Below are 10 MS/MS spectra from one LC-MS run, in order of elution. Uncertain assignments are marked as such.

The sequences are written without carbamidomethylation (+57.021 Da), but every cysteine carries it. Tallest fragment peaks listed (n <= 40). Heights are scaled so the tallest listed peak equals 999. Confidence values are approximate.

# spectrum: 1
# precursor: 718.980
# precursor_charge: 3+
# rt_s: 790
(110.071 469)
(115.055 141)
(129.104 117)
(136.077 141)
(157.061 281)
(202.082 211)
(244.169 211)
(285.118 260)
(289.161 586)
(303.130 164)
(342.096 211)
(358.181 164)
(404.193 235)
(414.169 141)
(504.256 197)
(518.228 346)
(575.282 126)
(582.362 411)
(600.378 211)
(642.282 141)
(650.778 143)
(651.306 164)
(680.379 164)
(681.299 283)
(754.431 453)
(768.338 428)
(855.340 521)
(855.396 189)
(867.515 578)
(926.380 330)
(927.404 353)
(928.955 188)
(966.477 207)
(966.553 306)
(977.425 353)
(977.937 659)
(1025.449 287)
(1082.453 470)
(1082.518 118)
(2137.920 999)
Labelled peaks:
136.077	immonium Y
289.161	y3
404.193	y4
504.256	b4
518.228	y5
575.282	b5
642.282	b12-17^2
650.778	b12^2
681.299	y6
768.338	y7
926.380	y9
1025.449	b9
1082.453	b10
Suggested sequence: RSPYADGYDGFASSYNN[Deamidated]GGR [likely, 65%] or something else [long shot, 35%]

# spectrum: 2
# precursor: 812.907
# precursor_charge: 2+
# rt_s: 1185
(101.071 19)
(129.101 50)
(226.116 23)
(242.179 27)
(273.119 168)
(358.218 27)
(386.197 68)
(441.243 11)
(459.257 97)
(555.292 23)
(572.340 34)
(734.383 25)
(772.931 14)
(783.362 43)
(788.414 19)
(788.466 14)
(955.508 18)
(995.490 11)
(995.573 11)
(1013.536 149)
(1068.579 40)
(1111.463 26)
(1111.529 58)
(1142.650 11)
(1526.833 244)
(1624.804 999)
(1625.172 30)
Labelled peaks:
101.071	immonium Q
129.101	y1-18
273.119	b3
441.243	y5-18
459.257	y5
572.340	y6
955.508	b9-98
1013.536	y10-98
1068.579	b10-98
1111.529	y10
1624.804	parent
Suggested sequence: SGQLKPQFS[Phospho]LPAGSK [very likely, 90%]

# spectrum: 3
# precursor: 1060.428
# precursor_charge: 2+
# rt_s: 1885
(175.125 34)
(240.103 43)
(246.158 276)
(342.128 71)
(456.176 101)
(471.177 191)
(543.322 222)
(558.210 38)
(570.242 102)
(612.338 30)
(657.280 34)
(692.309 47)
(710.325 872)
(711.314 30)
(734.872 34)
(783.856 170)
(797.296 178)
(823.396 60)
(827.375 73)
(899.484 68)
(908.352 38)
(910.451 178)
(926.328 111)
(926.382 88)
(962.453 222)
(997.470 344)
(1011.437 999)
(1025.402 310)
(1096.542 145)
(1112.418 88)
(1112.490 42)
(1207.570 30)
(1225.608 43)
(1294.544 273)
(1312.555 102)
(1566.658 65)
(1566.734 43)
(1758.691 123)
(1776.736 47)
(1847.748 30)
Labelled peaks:
240.103	b2-18
246.158	y2
342.128	int(PDE)
456.176	b4-98
543.322	y5
570.242	int(PDEEV)
612.338	y6-98
692.309	y6-18
710.325	y6
734.872	y14-98^2
783.856	y14^2
797.296	b7-98
823.396	y7
899.484	y9-98
910.451	y8
926.328	b8-98
997.470	y9
1011.437	parent-98^2
1025.402	b9-98
1096.542	y10
1112.418	b10-98
1207.570	y11-18
1312.555	b12-98
1566.734	y14
1776.736	b16-98
1847.748	b17-98
Suggested sequence: QQ[Deamidated]ES[Phospho]PDEEVSSLS[Phospho]PTVAR [toss-up, 45%] or Q[Deamidated]QES[Phospho]PDEEVSSLS[Phospho]PTVAR [toss-up, 40%] or something else [long shot, 15%]

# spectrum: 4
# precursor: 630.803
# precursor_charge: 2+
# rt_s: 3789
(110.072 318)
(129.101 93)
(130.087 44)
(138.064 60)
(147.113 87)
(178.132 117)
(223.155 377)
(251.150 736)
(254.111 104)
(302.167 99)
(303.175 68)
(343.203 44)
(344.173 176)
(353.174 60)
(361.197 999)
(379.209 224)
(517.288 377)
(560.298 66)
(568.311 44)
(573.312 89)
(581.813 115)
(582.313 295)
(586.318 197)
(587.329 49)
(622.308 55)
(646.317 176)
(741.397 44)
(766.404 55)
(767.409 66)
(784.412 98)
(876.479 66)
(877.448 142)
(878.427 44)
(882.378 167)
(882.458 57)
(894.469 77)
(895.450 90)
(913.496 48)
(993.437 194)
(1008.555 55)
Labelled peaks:
110.072	immonium H
129.101	y1-18
130.087	y1-17
147.113	y1
223.155	a2
251.150	b2
361.197	b3-18
379.209	b3
517.288	y5
581.813	parent-98^2
586.318	y6-98
784.412	y8-98
993.437	y9-17
Suggested sequence: HLQPTS[Phospho]PSSVK [very likely, 90%]

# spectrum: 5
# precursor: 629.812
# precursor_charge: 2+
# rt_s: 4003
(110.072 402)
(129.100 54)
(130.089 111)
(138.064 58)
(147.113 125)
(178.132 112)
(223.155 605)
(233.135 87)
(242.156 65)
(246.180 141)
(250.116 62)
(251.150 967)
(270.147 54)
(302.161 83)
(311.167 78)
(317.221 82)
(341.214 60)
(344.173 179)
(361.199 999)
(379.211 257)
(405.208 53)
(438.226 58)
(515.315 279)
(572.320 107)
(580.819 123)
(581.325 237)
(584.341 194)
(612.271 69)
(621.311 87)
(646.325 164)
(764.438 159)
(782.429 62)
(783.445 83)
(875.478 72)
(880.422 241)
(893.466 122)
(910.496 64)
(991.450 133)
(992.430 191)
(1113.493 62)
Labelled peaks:
110.072	immonium H
147.113	y1
223.155	a2
233.135	b2-18
246.180	y2
251.150	b2
270.147	int(PTA)
317.221	y3
361.199	b3-18
379.211	b3
515.315	y5
580.819	parent-98^2
584.341	y6-98
621.311	parent-17^2
646.325	b6-98
782.429	y8-98
880.422	y8
910.496	y9-98
991.450	y9-17
Suggested sequence: HLQPTS[Phospho]PTAVK [very likely, 95%]

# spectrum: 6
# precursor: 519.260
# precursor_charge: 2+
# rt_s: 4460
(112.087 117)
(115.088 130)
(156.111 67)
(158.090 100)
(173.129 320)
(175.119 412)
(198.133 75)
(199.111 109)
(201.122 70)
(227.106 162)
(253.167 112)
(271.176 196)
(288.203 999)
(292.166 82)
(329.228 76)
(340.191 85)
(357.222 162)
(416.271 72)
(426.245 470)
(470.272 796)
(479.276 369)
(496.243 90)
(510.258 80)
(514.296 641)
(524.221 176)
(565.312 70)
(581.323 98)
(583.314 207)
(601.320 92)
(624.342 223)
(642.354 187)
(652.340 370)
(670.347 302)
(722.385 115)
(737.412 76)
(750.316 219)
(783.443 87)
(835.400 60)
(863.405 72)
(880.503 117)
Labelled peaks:
112.087	immonium R-17
158.090	y1-17
173.129	a2
175.119	y1
201.122	b2
271.176	y2-17
288.203	y2
292.166	y5-98^2
329.228	a3
357.222	b3
426.245	b4-98
470.272	parent-98^2
510.258	parent-18^2
514.296	y4
524.221	b4
583.314	y5-98
652.340	b6-98
750.316	b6
835.400	a7
863.405	b7
Suggested sequence: SLRS[Phospho]PEIR [near certain, 99%]

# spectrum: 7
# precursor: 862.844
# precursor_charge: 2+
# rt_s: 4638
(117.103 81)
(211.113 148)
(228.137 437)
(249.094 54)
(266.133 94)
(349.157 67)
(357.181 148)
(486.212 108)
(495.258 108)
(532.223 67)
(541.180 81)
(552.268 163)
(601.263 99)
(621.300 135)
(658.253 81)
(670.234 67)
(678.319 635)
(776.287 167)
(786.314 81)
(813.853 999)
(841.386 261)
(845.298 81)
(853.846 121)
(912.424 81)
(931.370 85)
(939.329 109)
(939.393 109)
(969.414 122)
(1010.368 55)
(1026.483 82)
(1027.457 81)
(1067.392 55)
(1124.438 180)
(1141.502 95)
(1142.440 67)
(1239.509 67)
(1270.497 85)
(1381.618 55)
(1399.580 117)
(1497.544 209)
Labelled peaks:
228.137	b2
357.181	b3
486.212	b4
495.258	y4
552.268	y5
621.300	y6-98
658.253	b6
678.319	y7-98
776.287	y7
786.314	b8
813.853	parent-98^2
841.386	y8-98
853.846	parent-18^2
912.424	y9-98
931.370	b9-18
1026.483	y11-98
1067.392	y10
1124.438	y11
1141.502	y12-98
1399.580	y14-98
1497.544	y14
Suggested sequence: VQEEDGGAYGS[Phospho]GGYQK [near certain, 99%]

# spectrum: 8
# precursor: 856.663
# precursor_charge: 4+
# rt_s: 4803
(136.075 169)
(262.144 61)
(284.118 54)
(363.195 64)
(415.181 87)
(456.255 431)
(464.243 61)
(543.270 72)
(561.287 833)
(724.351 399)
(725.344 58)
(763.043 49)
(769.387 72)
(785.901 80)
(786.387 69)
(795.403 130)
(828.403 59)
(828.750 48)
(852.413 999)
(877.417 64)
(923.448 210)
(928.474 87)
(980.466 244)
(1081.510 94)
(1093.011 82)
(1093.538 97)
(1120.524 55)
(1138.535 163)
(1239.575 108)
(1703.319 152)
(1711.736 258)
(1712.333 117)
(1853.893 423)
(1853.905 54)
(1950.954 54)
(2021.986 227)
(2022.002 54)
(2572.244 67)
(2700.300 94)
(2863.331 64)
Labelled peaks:
136.075	immonium Y
262.144	y2
415.181	int(PTTD)
464.243	y4
543.270	y5-18
561.287	y5
724.351	y6
785.901	b16^2
795.403	y7
852.413	y8
923.448	y9
980.466	y10
1081.510	y11
1093.011	b22^2
1120.524	y12-18
1138.535	y12
1239.575	y13
1853.893	b19
1950.954	b20
2021.986	b21
2572.244	b27
2700.300	b29
2863.331	b30
Suggested sequence: TAHTGPHGHHRPAAAAPADPAYTGTGAGAYPTTDK [very likely, 90%]

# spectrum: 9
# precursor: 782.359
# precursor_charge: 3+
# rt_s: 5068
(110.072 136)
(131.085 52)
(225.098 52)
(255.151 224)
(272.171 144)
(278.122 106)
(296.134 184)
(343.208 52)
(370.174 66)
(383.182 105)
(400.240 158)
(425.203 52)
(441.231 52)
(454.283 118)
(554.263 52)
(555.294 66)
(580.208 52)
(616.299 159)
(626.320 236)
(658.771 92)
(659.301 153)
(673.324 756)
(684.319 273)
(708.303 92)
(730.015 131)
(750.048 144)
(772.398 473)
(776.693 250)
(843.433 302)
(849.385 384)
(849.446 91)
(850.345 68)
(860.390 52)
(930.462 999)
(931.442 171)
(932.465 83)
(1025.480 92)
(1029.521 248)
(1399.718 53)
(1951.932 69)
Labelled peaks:
110.072	immonium H
225.098	int(HS)
272.171	y2
278.122	b3-18
296.134	b3
343.208	y3
370.174	int(PGSQ)
425.203	b9-98^2
616.299	y6
658.771	b13^2
673.324	y7
708.303	b14^2
772.398	y8
776.693	parent-17^3
843.433	y9
849.385	b9-98
860.390	y18^2
930.462	y10
1025.480	y21^2
1029.521	y11
1951.932	y21-98
Suggested sequence: SAHSSRPGS[Phospho]PGSQVSAVGSEGAPR [very likely, 85%] or something else [long shot, 15%]

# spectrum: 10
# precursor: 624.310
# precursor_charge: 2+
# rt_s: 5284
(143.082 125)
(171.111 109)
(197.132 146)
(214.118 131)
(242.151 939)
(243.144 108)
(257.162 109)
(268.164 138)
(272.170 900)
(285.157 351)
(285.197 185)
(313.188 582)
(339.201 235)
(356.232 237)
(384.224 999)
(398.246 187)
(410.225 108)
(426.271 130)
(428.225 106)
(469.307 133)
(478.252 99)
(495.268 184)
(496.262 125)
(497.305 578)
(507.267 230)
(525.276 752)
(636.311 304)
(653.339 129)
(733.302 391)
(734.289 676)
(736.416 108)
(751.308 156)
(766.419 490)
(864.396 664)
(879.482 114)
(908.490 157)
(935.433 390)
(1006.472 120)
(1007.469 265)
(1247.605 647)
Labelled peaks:
143.082	b2
171.111	int(AV)
242.151	b3
272.170	y2
313.188	b4
339.201	int(IQP)
356.232	a5
384.224	b5
428.225	y4-98
497.305	b6
525.276	y5-98
653.339	y6-98
733.302	y6-18
734.289	y6-17
751.308	y6
766.419	y7-98
864.396	y7
908.490	y9-98
935.433	y8
1006.472	y9
Suggested sequence: AAVAAIQPSS[Phospho]PR [likely, 80%] or AAVAAIQPS[Phospho]SPR [long shot, 20%]
Too few site-determining ions to place the modification firmly.

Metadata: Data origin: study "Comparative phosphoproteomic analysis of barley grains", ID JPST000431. The study asks how abscisic acid signalling through protein phosphorylation changes during after-ripening, when barley seed dormancy is lost. Phosphoproteomes of embryos from barley grains were compared. Sample details: organism: Hordeum vulgare; material: seed embryo; extract: phosphopeptide enrichment (HAMMOC). The sample was digested using trypsin. The experiment used TripleTOF 5600 as its mass spectrometer.